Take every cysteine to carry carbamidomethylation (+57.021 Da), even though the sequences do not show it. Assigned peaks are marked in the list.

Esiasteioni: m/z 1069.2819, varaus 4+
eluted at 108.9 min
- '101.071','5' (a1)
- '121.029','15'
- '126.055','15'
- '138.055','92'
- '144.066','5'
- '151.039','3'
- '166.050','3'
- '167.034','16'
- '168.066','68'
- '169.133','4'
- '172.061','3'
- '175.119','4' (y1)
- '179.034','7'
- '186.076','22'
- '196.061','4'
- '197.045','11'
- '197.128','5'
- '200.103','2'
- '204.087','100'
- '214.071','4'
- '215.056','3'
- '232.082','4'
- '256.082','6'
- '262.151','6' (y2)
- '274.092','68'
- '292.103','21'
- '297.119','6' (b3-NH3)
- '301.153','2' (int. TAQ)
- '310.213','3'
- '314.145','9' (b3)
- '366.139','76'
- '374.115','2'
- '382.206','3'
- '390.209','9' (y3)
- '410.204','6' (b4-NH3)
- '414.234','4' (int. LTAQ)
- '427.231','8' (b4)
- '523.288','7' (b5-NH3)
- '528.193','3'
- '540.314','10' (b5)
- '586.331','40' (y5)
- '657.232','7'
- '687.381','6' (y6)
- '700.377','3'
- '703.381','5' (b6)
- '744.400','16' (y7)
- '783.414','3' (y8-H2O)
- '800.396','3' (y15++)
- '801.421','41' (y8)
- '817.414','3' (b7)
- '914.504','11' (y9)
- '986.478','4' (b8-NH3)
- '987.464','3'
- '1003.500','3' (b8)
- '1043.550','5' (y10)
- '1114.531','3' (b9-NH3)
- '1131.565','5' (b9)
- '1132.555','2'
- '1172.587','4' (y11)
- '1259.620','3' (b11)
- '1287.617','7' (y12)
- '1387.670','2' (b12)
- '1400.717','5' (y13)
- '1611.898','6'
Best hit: QGQIIYNWQGAQSTQDEVAASAILTAQLDEELGGTPVQSR isolated at M+1 (very likely, 90%)
Molecular formula: C183H290N52O66
Monoisotopic mass: 4272.0935 Da
Backbone bonds with an ion: 22 of 39
Order not shown by the fragments: Q1-Q3, G10-A11, S13-T25, A26-Q27, P36-V37

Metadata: The sample derives from Homo sapiens. The sample: material: cerebrospinal fluid; method: label-free nanoLC-MS/MS, Q Exactive DDA Top12. MS2 fragmentation method: HCD.